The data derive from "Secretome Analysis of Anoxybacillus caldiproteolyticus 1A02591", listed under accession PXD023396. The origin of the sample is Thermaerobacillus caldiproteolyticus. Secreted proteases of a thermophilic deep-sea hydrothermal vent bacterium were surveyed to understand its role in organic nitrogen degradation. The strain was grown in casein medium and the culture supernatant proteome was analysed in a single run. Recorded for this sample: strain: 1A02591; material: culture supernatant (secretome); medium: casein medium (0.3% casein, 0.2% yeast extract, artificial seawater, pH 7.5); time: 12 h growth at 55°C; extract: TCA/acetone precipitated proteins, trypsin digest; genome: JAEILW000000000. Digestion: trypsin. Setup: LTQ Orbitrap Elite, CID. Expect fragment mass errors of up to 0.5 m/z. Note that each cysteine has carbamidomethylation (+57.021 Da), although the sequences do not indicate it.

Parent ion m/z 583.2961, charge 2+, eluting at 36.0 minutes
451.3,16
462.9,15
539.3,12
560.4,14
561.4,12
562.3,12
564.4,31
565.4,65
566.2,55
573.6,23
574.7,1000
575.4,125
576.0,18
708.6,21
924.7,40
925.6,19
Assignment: QLSEKEFER 0.90
Modifications: none | Precursor error: +0.1 ppm | Source protein: Major intracellular serine protease (HNR31_003402, A0A7V9Z9R1) | Observed mass: 1164.578 Da | Order taken from the database: Q1-L2, S3-E4, K5-R9
Matched peaks: 574.7 precursor-H2O^2+, 708.6 y5, 924.7 y7, 925.6 y7 isotope